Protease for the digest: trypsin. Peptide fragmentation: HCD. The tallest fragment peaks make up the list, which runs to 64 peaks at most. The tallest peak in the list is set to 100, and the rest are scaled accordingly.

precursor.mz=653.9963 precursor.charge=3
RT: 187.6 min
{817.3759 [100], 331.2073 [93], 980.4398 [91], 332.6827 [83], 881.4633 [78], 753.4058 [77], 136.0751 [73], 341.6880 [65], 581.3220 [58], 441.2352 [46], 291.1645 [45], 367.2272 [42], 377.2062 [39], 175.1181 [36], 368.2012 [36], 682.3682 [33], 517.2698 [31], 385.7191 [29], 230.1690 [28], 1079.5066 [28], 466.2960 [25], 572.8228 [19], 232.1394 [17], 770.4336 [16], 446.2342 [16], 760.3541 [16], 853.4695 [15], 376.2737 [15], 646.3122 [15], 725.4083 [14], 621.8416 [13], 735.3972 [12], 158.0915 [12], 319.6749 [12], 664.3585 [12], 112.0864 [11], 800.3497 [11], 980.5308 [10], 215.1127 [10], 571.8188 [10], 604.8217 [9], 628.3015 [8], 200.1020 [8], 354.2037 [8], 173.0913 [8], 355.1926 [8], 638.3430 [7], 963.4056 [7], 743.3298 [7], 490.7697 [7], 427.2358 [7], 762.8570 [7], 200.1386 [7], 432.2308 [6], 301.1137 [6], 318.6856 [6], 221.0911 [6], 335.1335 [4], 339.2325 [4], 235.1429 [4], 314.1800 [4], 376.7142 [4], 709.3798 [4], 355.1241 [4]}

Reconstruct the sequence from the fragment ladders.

With a charge of 3+, the precursor at m/z 653.9963 amounts to 1958.967 Da as a neutral molecule.

y series (read from the C-terminus; start 19.018, water plus a proton):
y1 175.1181: +156.1003 = R
y2 232.1394: +57.0213 = G
y3 331.2073: +99.0679 = V
y4 446.2342: +115.0269 = D
y5 517.2698: +71.0356 = A
y6 646.3122: +129.0424 = E
y7 760.3541: +114.0419 = N
y8 817.3759: +57.0218 = G
y9 980.4398: +163.0639 = Y
y10 1079.5066: +99.0668 = V
From: last y ion; to: whole peptide (MH+); difference: 880.47 = residues not identified by this step

Reading the b ions from the N-terminus, with a proton (1.007) as the start:
b1 367.2272: +366.2199 = H with the terminal +229.16
b2 466.2960: +99.0688 = V
b3 581.3220: +115.0260 = D
b4 682.3682: +101.0462 = T
b5 753.4058: +71.0376 = A
b6 881.4633: +128.0575 = Q
b7 980.5308: +99.0675 = V

[TMT6plex]-HVDTAQVYGNEADVGR is the matched peptide, and its calculated mass is 1958.965 Da.

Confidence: firm
Peak annotations:
- 112.0864: imm. R-NH3
- 136.0751: imm. Y
- 158.0915: y1-NH3
- 173.0913: internal TA
- 175.1181: y1
- 200.1020: internal AQ
- 215.1127: y2-NH3
- 221.0911: internal YG
- 230.1690: intact tag
- 232.1394: y2
- 291.1645: b3^2
- 301.1137: internal GNE
- 314.1800: y3-NH3
- 331.2073: y3
- 332.6827: b4-H2O^2
- 335.1335: internal YGN
- 339.2325: a1
- 341.6880: b4^2
- 367.2272: b1
- 368.2012: b5-H2O^2
- 377.2062: b5^2
- 432.2308: b6-H2O^2
- 441.2352: b6^2
- 446.2342: y4
- 466.2960: b2
- 490.7697: b7^2
- 517.2698: y5
- 581.3220: b3
- 628.3015: y6-H2O
- 646.3122: y6
- 664.3585: b4-H2O
- 682.3682: b4
- 725.4083: a5
- 735.3972: b5-H2O
- 743.3298: y7-NH3
- 753.4058: b5
- 760.3541: y7
- 800.3497: y8-NH3
- 817.3759: y8
- 853.4695: a6
- 881.4633: b6
- 963.4056: y9-NH3
- 980.4398: y9
- 980.5308: b7
- 1079.5066: y10